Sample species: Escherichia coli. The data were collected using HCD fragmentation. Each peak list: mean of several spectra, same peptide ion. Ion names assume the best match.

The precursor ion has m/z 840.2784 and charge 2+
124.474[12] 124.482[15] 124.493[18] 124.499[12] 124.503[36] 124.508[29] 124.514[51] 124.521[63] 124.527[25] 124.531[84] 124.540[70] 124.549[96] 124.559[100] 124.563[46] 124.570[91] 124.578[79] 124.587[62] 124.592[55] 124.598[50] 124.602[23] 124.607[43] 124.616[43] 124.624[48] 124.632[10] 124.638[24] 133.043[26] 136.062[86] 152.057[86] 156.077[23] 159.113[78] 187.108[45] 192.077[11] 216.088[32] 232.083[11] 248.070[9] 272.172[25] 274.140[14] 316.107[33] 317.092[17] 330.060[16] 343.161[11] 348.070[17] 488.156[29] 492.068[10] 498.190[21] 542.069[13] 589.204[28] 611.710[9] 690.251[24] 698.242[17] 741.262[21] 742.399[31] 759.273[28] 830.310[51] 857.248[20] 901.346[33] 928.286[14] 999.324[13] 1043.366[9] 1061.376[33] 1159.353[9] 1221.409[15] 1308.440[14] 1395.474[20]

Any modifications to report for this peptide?
Yes - carbamidomethylation on C5, carbamidomethylation on C6, phosphorylation on S9 and carbamidomethylation on C14.

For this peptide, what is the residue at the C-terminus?
That is histidine (H).

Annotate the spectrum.
156.077: y1 +H; 316.107: y2 +C[Carbamidomethyl]; 488.156: y4 +GD; 589.204: y5 +T; 690.251: y6 +T; 857.248: y7 +S[Phospho]; 928.286: y8 +A; 999.324: y9 +A; 1159.353: y10 +C[Carbamidomethyl]; 187.108: b2 +SV; 274.140: b3 +S; 759.273: y7-98; 830.310: y8-98; 901.346: y9-98; 1061.376: y10-98; 1221.409: y11-98; 1308.440: y12-98; 1395.474: y13-98; 698.242: y13-98^2+; 343.161: b4-18; 159.113: a2; 133.043: immonium C(cam)

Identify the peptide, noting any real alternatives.
SVSSC[Carbamidomethyl]C[Carbamidomethyl]AAS[Phospho]TTGDC[Carbamidomethyl]H - strong, 90%; SVSSC[Carbamidomethyl]C[Carbamidomethyl]AAST[Phospho]TGDC[Carbamidomethyl]H - very weak, 5%
The site of the modification is ambiguous.